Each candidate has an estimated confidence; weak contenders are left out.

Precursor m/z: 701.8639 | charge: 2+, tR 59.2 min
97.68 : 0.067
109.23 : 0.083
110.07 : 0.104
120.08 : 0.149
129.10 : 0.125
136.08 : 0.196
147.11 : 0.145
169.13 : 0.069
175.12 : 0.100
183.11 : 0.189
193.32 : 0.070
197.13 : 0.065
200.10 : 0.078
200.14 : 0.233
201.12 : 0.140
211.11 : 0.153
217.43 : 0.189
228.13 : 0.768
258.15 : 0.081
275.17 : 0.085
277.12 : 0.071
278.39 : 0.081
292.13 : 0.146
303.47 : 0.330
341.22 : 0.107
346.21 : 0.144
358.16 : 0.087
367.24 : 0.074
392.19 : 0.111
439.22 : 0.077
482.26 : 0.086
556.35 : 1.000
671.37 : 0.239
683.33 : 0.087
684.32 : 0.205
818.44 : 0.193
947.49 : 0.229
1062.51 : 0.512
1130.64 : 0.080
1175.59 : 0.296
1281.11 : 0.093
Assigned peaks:
* 147.11 = y1+
* 275.17 = y2+
* 346.21 = y3+
* 556.35 = y5+
* 671.37 = y6+
* 818.44 = y7+
* 947.49 = y8+
* 1062.51 = y9+
* 1175.59 = y10+
* 228.13 = b2+
* 341.22 = b3+
* 129.10 = y1-H2O+
* 258.15 = y2-NH3+
* 211.11 = b2-NH3+
* 439.22 = b4-NH3+
* 200.14 = a2+
* 200.10 = internal AQ
* 358.16 = internal LDE
* 120.08 = imm F
Candidate: LNLDEFDPLAQK
Probability correct: 99%
Elemental formula: C63H99N15O21; Calculated monoisotopic mass: 1401.7140 Da; Intensity explained: 64%; Backbone bonds with an ion: 9 of 11; Precursor neutral mass: 1401.713 Da; Stretches of unproven order: L1-N2, P8-L9

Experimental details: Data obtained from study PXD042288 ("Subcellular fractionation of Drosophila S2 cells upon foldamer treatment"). The sample is from Drosophila melanogaster. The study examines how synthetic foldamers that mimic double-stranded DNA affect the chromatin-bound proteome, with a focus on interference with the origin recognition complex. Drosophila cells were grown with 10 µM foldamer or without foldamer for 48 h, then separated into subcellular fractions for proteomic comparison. Sample conditions: material: cultured cells; medium: Schneider's Drosophila medium; time: 48 h. The digestion used trypsin. Fragmentation: HCD; instrument: Q Exactive HF.